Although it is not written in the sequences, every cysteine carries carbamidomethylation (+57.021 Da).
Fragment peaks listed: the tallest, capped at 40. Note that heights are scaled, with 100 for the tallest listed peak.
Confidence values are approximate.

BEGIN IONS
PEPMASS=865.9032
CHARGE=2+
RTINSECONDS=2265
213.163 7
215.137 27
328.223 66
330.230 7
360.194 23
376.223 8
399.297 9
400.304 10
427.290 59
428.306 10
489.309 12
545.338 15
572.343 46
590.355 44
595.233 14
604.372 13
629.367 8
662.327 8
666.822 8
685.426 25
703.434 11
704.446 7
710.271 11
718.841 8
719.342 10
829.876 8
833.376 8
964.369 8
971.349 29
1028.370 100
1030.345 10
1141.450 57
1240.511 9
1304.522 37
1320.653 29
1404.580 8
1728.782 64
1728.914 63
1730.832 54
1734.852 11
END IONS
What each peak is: y5 = 595.23, y6 = 710.27, y8 = 971.35, y9 = 1028.37, y10 = 1141.45, y11 = 1304.52, b2 = 215.14, b3 = 328.22, b4 = 427.29, b5 = 590.36, b6 = 703.43, y9-CH4SO = 964.37, y11-CH4SO = 1240.51, b5-H2O = 572.34, b6-H2O = 685.43, a4 = 399.30, internal LVY = 376.22, internal ILVY = 489.31
Peptide: TILVYLGTCDGDM(+15.99)EK (confident)
Formula: C73H119N17O27S2; Precursor error: +0.9 ppm; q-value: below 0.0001; Protein match: Aspartyl/glutamyl-tRNA(Asn/Gln) amidotransferase subunit B (gatB, Q9A5L1); Protein positions: 187-201; Species: Caulobacter vibrioides; Neutral mass: 1729.792 Da; Stretches of unproven order: T1-I2, T8-C9, G11-K15

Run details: This one is from Caulobacter vibrioides NA1000. Proteins were proteolysed with trypsin. Instrument: timsTOF Pro.